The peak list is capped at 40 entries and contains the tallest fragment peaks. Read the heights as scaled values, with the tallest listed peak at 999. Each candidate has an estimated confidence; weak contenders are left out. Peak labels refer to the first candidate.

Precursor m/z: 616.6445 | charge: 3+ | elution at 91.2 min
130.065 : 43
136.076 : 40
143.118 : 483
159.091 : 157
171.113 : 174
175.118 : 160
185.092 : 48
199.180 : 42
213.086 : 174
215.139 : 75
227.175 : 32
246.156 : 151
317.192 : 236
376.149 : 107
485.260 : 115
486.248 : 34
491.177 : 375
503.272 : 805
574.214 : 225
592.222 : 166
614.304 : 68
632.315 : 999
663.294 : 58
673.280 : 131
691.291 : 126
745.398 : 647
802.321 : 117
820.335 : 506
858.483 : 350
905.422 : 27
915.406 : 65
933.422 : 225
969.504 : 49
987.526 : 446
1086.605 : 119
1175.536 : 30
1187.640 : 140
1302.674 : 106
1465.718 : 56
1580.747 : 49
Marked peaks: 175.118: y1 +R | 246.156: y2 +A | 317.192: y3 +A | 503.272: y4 +W | 632.315: y5 +E | 745.398: y6 +L | 858.483: y7 +L | 987.526: y8 +E | 1187.640: y10 +TV | 1302.674: y11 +D | 1465.718: y12 +Y | 1580.747: y13 +D | 171.113: b2 +AV | 486.248: y4-NH3 | 614.304: y5-H2O | 485.260: y8-H2O 2+ | 143.118: a2 | 185.092: internal PD-CO | 199.180: internal LL-CO | 213.086: internal PD | 227.175: internal LL | 376.149: internal PDY | 491.177: internal PDYD | 592.222: internal PDYDT | 691.291: internal PDYDTV | 136.076: imm(Y) | 159.091: imm(W)
Best match: AVPDYDTVELLEWAAR
Match confidence: 99%
PTMs: none
Precursor mass error: +0.8 ppm
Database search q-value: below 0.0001
Protein: Uncharacterized protein (SMACR_03655, A0A8S8ZZW3)
Protein's organism: Sordaria macrospora
Residues whose order the peaks leave open: A1-V2, T7-V8

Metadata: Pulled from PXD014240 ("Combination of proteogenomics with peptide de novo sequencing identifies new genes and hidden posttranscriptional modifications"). The origin of the sample is Sordaria macrospora. Conditions of this sample: strain: R19027 (wild type); genotype: wild type; genome: PRJNA391581; material: mycelium; time: 7 days; medium: BMM liquid medium; method: trypsin digestion, pH 8. Protein digestion was performed with trypsin.